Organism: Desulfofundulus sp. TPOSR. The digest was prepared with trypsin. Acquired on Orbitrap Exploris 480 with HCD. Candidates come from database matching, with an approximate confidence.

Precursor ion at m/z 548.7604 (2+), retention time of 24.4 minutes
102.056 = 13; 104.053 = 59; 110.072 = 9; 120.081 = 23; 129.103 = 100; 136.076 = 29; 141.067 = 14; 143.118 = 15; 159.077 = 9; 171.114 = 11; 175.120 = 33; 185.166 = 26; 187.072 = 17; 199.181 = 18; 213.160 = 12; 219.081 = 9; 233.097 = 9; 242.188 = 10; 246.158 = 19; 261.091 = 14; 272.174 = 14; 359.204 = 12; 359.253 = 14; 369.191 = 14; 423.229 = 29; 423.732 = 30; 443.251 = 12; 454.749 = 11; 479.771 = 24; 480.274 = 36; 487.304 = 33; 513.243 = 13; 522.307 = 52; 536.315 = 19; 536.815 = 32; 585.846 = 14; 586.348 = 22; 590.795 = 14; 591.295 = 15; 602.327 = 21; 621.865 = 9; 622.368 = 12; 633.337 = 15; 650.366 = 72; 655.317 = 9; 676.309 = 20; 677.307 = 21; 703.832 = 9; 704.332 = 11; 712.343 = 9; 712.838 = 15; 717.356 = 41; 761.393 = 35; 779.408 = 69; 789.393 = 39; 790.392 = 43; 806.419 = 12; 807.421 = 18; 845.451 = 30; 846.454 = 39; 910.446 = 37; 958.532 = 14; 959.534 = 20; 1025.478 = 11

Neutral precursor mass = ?
The expression (m/z − 1.00728) × 2 evaluates to 1095.506 Da.

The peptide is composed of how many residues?
9 residues in total.

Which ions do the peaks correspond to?
175.120 -> y1; 246.158 -> y2; 522.307 -> y4; 650.366 -> y5; 779.408 -> y6; 910.446 -> y7; 1025.478 -> y8; 513.243 -> y8++; 187.072 -> b2; 633.337 -> y5-NH3; 761.393 -> y6-H2O; 159.077 -> a2; 102.056 -> Imm-E; 104.053 -> Imm-M; 136.076 -> Imm-Y

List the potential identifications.
ADMEQYLAR
Estimated probability: 99%
Looks chimeric with: RPDGSYIKFDENAAVIIKDDKSPR, 5+, precursor 547.69. Ions: 272.174 -> y2; 359.204 -> y3; 369.191 -> b3; 487.304 -> y4; 602.327 -> y5; 676.309 -> b6; 717.356 -> y6; 789.393 -> b7; 845.451 -> y7; 958.532 -> y8